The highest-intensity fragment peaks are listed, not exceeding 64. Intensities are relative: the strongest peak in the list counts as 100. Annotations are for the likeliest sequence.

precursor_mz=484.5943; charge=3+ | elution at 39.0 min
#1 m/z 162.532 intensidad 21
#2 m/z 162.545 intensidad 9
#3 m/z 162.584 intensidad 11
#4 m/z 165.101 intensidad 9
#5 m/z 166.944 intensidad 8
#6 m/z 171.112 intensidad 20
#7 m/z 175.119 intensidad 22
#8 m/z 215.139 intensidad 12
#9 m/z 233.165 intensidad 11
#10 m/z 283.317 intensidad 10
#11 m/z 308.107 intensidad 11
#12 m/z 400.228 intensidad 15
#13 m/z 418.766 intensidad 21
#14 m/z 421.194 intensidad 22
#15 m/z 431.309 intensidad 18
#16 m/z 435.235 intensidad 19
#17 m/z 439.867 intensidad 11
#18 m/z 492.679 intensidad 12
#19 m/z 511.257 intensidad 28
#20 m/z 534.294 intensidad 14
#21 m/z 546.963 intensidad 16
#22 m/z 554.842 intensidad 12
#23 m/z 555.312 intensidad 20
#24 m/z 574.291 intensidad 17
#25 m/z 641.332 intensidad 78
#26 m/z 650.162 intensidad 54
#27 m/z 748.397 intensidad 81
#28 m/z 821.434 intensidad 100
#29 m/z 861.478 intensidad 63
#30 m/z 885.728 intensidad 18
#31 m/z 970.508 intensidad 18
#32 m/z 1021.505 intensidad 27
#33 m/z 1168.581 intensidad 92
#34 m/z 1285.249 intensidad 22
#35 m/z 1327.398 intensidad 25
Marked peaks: y1 +R (175.119); y3 +KK (431.309); y6 +SDD (748.397); y7 +L (861.478); y8 +C[Carbamidomethyl] (1021.505); y8++ (511.257); y9 +F (1168.581); y10++ +L (641.332); b2 +AV (171.112); int. FC[Carbamidomethyl] (308.107)
Leading candidate: AVLFC[Carbamidomethyl]LSDDKKR, probability 0.99
Mods: carbamidomethylation on C5
Monoisotopic mass: 1450.7602 Da
Cleavages seen: 7 of 11
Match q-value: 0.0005

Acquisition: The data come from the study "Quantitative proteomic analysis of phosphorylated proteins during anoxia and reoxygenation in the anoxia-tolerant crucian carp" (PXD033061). Sampled organism(s): Carassius carassius. Experimental condition: material: brain; extract: phosphopeptides (TiO2 enrichment). The enzyme used for digestion was trypsin. Acquired on Q Exactive.